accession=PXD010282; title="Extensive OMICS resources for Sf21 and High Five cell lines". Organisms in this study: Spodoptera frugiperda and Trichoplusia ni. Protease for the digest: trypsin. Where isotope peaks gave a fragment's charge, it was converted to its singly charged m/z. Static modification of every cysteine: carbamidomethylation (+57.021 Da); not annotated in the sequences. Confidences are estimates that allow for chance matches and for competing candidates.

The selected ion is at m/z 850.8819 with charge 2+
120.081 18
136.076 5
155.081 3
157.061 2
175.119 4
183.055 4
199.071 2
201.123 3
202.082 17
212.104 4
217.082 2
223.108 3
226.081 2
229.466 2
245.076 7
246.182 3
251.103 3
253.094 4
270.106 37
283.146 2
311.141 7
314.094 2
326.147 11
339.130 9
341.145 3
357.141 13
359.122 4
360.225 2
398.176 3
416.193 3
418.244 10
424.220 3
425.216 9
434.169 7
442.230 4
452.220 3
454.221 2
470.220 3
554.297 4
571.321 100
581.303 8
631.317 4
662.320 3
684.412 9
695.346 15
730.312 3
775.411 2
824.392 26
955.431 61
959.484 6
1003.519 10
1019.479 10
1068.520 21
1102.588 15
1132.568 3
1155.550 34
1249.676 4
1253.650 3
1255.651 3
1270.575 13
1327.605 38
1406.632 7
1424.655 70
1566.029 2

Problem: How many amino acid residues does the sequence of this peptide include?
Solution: 15 residues long.

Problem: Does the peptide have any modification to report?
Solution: Modified: yes (acetylation on the N-terminus).

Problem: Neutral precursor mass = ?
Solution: Neutral mass = 2 × (m/z − 1.00728) = 1699.749 Da.

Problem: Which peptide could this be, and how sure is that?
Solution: [Acetyl]-SFPGDSLMENYGSVR - very strong

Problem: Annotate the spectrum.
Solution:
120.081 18 immonium F
136.076 5 immonium Y
155.081 3 internal PG
157.061 2 unassigned
175.119 4 y(1)
183.055 4 unassigned
199.071 2 unassigned
201.123 3 internal SL
202.082 17 unassigned
212.104 4 unassigned
217.082 2 unassigned
223.108 3 unassigned
226.081 2 unassigned
229.466 2 unassigned
245.076 7 unassigned
246.182 3 unassigned
251.103 3 unassigned
253.094 4 unassigned
270.106 37 unassigned
283.146 2 unassigned
311.141 7 unassigned
314.094 2 unassigned
326.147 11 unassigned
339.130 9 unassigned
341.145 3 unassigned
357.141 13 internal PGDS
359.122 4 unassigned
360.225 2 unassigned
398.176 3 unassigned
416.193 3 unassigned
418.244 10 y(4)
424.220 3 unassigned
425.216 9 unassigned
434.169 7 unassigned
442.230 4 unassigned
452.220 3 unassigned
454.221 2 unassigned
470.220 3 unassigned
554.297 4 unassigned
571.321 100 unassigned
581.303 8 y(5)
631.317 4 unassigned
662.320 3 unassigned
684.412 9 unassigned
695.346 15 y(6)
730.312 3 unassigned
775.411 2 unassigned
824.392 26 y(7)
955.431 61 y(8)
959.484 6 unassigned
1003.519 10 unassigned
1019.479 10 unassigned
1068.520 21 y(9)
1102.588 15 unassigned
1132.568 3 unassigned
1155.550 34 y(10)
1249.676 4 unassigned
1253.650 3 unassigned
1255.651 3 unassigned
1270.575 13 y(11)
1327.605 38 y(12)
1406.632 7 y(13)-H2O
1424.655 70 y(13)
1566.029 2 unassigned

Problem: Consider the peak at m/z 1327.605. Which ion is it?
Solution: m/z 1327.605 = y(12); the last 12 residues (GDSLMENYGSVR), charge 1+.

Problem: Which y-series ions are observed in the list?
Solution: y1, y4, y5, y6, y7, y8, y9, y10, y11, y12 and y13.

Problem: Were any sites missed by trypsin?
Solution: Zero.